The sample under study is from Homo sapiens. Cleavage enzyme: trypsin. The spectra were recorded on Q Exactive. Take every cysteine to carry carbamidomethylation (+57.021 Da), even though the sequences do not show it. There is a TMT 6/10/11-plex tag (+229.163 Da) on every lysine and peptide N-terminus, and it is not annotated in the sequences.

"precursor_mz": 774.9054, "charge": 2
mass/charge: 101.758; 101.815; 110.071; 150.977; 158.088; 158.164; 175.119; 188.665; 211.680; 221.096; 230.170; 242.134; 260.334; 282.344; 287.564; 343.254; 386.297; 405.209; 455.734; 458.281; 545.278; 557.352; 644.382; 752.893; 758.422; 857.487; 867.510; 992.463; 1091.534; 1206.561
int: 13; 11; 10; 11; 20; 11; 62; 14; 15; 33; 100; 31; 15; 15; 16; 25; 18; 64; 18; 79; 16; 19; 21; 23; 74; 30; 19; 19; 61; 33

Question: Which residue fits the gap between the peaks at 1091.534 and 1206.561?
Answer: The observed gap, 115.027, agrees with the residue mass of aspartate (D), 115.027.

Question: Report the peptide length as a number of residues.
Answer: 12 amino acid residues.

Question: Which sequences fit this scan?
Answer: LDVSNVATDTER (confidence 0.99)

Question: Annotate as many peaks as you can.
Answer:
m/z 175.119: y1
m/z 405.209: y3
m/z 992.463: y9
m/z 1091.534: y10
m/z 1206.561: y11
m/z 343.254: b1
m/z 458.281: b2
m/z 557.352: b3
m/z 644.382: b4
m/z 758.422: b5
m/z 857.487: b6
m/z 230.170: tag ion

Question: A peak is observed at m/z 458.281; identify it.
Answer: The ion observed at m/z 458.281 is b2. It represents the first 2 residues (LD), charge 1+.